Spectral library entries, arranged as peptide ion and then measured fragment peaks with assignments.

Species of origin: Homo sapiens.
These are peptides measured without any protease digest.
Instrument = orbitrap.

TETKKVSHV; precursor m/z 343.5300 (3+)
72.0803 72 imm V
74.0610 97 a1
84.0454 41 imm E-H2O
84.0818 53 imm K-NH3
101.0716 5
102.0557 11 imm E
110.0717 19 imm H
118.0867 24 y1
129.1028 100
130.0509 1
136.0766 7
140.0712 16
141.0660 3
156.0769 4
158.0814 3
163.1339 3
167.0822 5
168.0660 12
169.1238 2
170.0448 1
171.1862 7
185.0927 22
197.1292 2
199.1056 4
203.1033 59 a2
211.1061 6
211.1429 1
213.0876 7 b2-H2O
213.1234 2
216.8287 4
221.1256 1 y4 2+
225.0988 17 SH internal
230.1510 18 TK internal
231.0985 20 b2
237.1349 1 y2-H2O
240.1328 1
243.1100 2
255.1457 23 y2
257.1975 1 KK internal
262.7884 3
276.6601 3 y5-NH3 2+
282.1700 1
285.1730 2 y5 2+
289.1683 3
290.6826 2
298.5008 2
306.1556 5
317.1453 9
324.1663 10 y3-H2O
325.2150 3
327.2086 6
331.8531 5
340.7088 5 y6-NH3 2+
361.0271 5
369.2516 2
373.1355 2
376.7415 4
403.1516 6
423.2375 3 y4-H2O
423.2725 8
432.2590 6
433.2494 3
441.2476 37 y4
452.2629 19 KVSH internal
469.2762 2
531.7908 1
551.3317 4 y5-H2O
562.3495 1
568.3434 2
569.3422 44 y5
580.3561 5
586.3505 1
595.8329 8
598.3628 1
637.3687 2
663.3922 11
681.4097 35
697.4349 22 y6
699.4154 20
764.4409 17
774.4265 16 b7
780.4747 11 y7-H2O
782.4542 6
792.4241 58
798.4843 69 y7
810.4546 47
828.4575 12
891.5048 21
893.4896 21 b8-H2O
899.5034 4
909.5156 73 y8-H2O
911.4967 18 b8
927.5307 25 y8
939.5397 5
974.5443 7
1010.5624 34
1027.5620 62
How sure: 99%

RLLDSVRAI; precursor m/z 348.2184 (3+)
74.0609 2
84.0451 4
84.0819 7
86.0975 100 imm L/I
88.0401 25 imm D
104.0713 18
109.0507 2
110.0719 3
112.0880 5 imm R-NH3
115.0877 3
118.0871 2
120.0813 34
121.0500 2
121.6027 2
123.0815 2
129.1029 8
132.1024 10 y1
138.0766 4
140.0824 2
156.0775 2
157.0614 3
157.1092 9
159.1134 8
165.9720 2
167.0463 6
168.0869 2
173.1290 2
181.0712 9
183.9824 3
201.1241 2 LD-CO internal
201.9926 3
203.1028 4
209.1167 2
216.0076 2
218.8633 5
220.0032 13
225.1714 3
229.1190 2 LD internal
239.1506 4
242.1981 18 a2
243.1555 2
244.0416 2
246.1574 4
252.0090 5
253.1655 2 b2-NH3
258.0214 3
270.0192 8
270.1932 63 b2
275.9761 3
276.0311 5
283.6745 5
286.0516 5
288.0301 89
289.9557 3
306.0406 25
310.6983 3
312.0297 3
313.1288 6
316.1615 4
319.7022 3
329.9504 3
330.0405 51
330.1943 2
334.1408 3
337.1644 4
341.2307 5 y3-H2O
342.1188 5
342.2139 8 p-H2O 3+
343.2108 2 SVR internal
345.2271 2
355.2310 3
355.2835 18 a3
359.2410 61 y3
365.8691 2
383.2774 44 b3
389.6561 6
391.6552 4
397.7638 3
400.3043 12
426.3204 6
432.2593 2
433.2722 5
437.0896 3
458.3103 32 y4
472.1967 3
498.3041 39 b4
545.3426 46 y5
567.3240 7 b5-H2O
585.3389 10 b5
596.3594 2
614.3539 2
642.3568 13 y6-H2O
660.3693 22 y6
796.3210 28
822.4980 16 b7-H2O
840.5069 12 b7
877.2517 2
893.5408 2 b8-H2O
895.3815 19
1079.0122 2
How sure: 99%

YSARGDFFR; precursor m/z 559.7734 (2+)
86.0972 2
112.0874 1 imm R-NH3
120.0811 4 imm F
136.0761 6 imm Y
158.0927 1 y1-NH3
175.1194 6 y1
201.1231 2
223.1086 2 a2
229.1189 1
373.2074 1
469.2562 7 y3
478.2421 1 b4
550.3270 1
613.3750 3
641.3042 3 y5
650.2893 8 b6
760.4463 1
780.3772 1 y6-NH3
797.3588 3 b7
835.5167 2
851.4120 3 y7-NH3
889.5396 2
891.4929 1
916.4272 3 a8
938.4529 4 y8-NH3
944.4194 3 b8
1083.4999 2
1088.5367 1
1100.5160 7
1118.5389 100 p
How sure: 99%

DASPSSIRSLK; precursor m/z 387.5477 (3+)
84.0444 3
84.0814 17 imm K-NH3
86.0971 23 imm L/I
88.0401 13 a1
99.0559 6
102.0556 2
104.0709 1
110.0718 2
112.0873 2 imm R-NH3
113.0711 2
114.0555 3
116.0714 6
120.0812 13
122.0813 3
129.1025 18 y1-H2O
130.0864 14 y1-NH3
131.0816 2
136.0760 3
139.0866 1
141.0662 13
142.0502 2
143.1180 2
144.0655 2
147.1128 15 y1
155.0816 2
157.0971 26 SP-CO internal
159.0768 95 a2
167.0814 4 SP-H2O internal
169.0610 1 b2-H2O
173.1291 10 SI-CO internal
175.0722 1 SS internal
175.1197 11
183.1129 3 SI-H2O internal
185.0920 18 SP internal
187.0717 42 b2
187.1080 15
195.0778 1
201.1250 7 SI internal
204.0770 5
210.0879 5
212.1024 2
215.1029 2
216.6971 4
216.7229 2
228.0973 3
244.1666 2
249.1210 2
254.1131 5 SPS-H2O internal
254.1503 1
272.1245 2 SPS internal
274.1021 5 b3
296.5159 7 y8 3+
319.5220 6
325.5223 1
326.2063 6
343.6959 1
352.2265 3 y6 2+
352.5311 1
355.8611 2
357.2208 4
369.1653 2
375.8725 1
380.2262 2
391.7303 2
400.7340 6
426.2528 2
443.2632 1
474.7644 4
492.7781 1
503.3289 3 y4
519.2897 4
575.3517 4
616.4080 7 y5
644.3754 5
662.3848 7
685.4298 1 y6-H2O
686.3929 8
703.4438 28 y6
713.4302 2
714.4202 1
715.3689 2
737.4292 3
741.4227 4
742.3945 11
755.4532 2
759.4384 2
772.4678 7 y7-H2O
773.4517 7 y7-NH3
790.4785 98 y7
800.4574 8
828.4590 2
829.4471 2
846.4603 2
851.4739 2
869.5143 11 y8-H2O
887.5256 100 y8
956.5525 14 y9-H2O
974.5669 50 y9
1114.4456 2
1124.5989 5
How sure: 99%

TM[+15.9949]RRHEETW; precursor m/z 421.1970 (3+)
102.0549 4 imm E
104.0716 3
110.0718 6 imm H
130.0654 24
131.0812 1
146.0601 10
158.0601 1
159.0921 48 imm W
160.0786 1
170.0609 3
175.0872 7
187.0872 3 y1-H2O
188.0710 100
193.0556 3
205.0979 23 y1
211.0661 5
217.0129 4
219.1569 1
221.0926 2 a2
263.1543 6
282.1632 1
287.0416 11
298.6972 1
305.0532 16
306.1450 6 y2
316.4993 1
317.6810 2
325.8316 1
335.6824 2
337.8315 4
347.1631 2
349.6802 5 b5 2+
352.8365 1
368.2035 2
369.8509 1
373.6890 4
379.1840 2
382.2028 10
382.6971 1
400.1942 2
432.7271 17
433.2227 2
438.2111 6
464.7269 16
474.2435 5
474.7368 8
506.7386 6
507.2404 21
525.7601 2
537.7605 2
557.7606 1
558.2523 1
682.3317 3
783.4996 1
827.3950 13 b6
847.4142 7
892.4415 52 b7-CH4SO
921.4680 14
931.4492 10
939.4155 11 b7-NH3
949.4711 30
956.4374 66 b7
965.4916 62
975.4757 39
993.4852 26 b8-CH4SO
1010.5107 19
1029.4908 45 a8
1039.4744 34 b8-H2O
1057.4877 34 b8
1068.5205 18
1132.5122 4
1133.5632 13
1151.5728 23
1197.5642 8
1215.5717 27
How sure: 99%

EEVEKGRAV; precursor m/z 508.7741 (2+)
70.8195 3
70.9869 1
72.0818 12 imm V
74.0609 5
80.6477 1
83.7980 1
84.0453 3 imm E-H2O
84.0816 9 imm K-NH3
86.0976 2
101.0719 3
102.0554 11 a1
104.0536 100
110.0719 19
127.0871 2
129.0785 2
129.1029 20
130.0690 18
132.7166 1
133.0323 6
150.0586 33
155.0816 2
158.0640 6
173.0923 9
175.0902 77
199.1093 2
201.0875 12
201.1230 2
203.0855 56
209.1037 6
216.6185 11
221.0963 13
231.0980 8 a2
240.1357 3
241.0813 3 b2-H2O
248.1540 2
258.1450 1
259.0932 13 b2
266.1601 13
271.3030 2
272.1228 3
308.1489 5 b5 2+
320.1340 2
324.1290 3
330.1972 3 y6 2+
332.1277 18
337.1973 4
338.1460 7
340.1476 2 b3-H2O
343.6682 7
369.1819 2
377.1898 3
379.7301 6 y7 2+
381.1861 3
395.2041 2
402.2471 15 y4
409.1808 9
421.2062 2
434.7051 3
435.1945 2
448.2292 6
462.2247 6
466.2408 19
478.2335 25
491.2642 3
500.2664 2 p-NH3 2+
500.7774 2
512.2305 4
530.3420 16 y5
537.2768 21
540.2175 3
577.2720 10
595.2811 9
597.2852 2 b5-H2O
615.2918 32 b5
648.3109 12
659.3865 21 y6
666.3184 24
668.3157 7
686.3326 25
737.3596 14
758.4417 12 y7
779.3500 4
797.3558 46
815.3700 34
863.7119 2
868.3992 8
886.4097 78
899.4567 8 b8
998.5226 26
1017.4401 60
How sure: 95%